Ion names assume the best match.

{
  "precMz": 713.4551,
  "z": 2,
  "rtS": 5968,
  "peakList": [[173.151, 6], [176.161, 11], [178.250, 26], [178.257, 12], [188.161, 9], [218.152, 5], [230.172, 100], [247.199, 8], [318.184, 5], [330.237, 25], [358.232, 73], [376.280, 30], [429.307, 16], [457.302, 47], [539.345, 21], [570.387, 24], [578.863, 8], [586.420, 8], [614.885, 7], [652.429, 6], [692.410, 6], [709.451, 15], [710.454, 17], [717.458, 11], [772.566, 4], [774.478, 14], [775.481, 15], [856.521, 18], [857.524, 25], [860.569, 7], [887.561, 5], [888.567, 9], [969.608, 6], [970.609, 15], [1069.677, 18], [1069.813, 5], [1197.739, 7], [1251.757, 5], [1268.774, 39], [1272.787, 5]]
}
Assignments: 230.172 is intact tag, 318.184 is int IFG, 330.237 is a1, 358.232 is b1, 376.280 is y1, 429.307 is a2, 457.302 is b2, 539.345 is y2, 570.387 is b3, 652.429 is y3, 709.451 is y4, 717.458 is b4, 774.478 is b5, 856.521 is y5, 887.561 is b6, 969.608 is y6
Sequence: (tmt)-QVIFGIYK(tmt), confident, 99%
Modifications: a TMT 6/10/11-plex tag on the N-terminus and a TMT 6/10/11-plex tag on K8
Calculated monoisotopic mass: 1424.8797 Da
Share of listed intensity explained: 60%
Bonds covered: 7 of 7
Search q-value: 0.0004
From protein: Pyridoxamine 5'-phosphate oxidase-related FMN-binding (Dhaf_0013, B8FXX7)
Measured neutral mass: 1424.896 Da
Cleavage: one end was not made by the enzyme
Stretches of unproven order: none

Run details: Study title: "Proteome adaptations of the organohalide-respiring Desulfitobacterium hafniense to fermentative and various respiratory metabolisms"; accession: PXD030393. Sample origin: Desulfitobacterium hafniense DCB-2. Conditions of this sample: strain: DCB-2; material: cells; extract: OFF-Gel peptide fraction; fraction: 12. Peptides were generated by digestion with trypsin. Peptides were fragmented with HCD and the spectra were recorded on Orbitrap Fusion Lumos.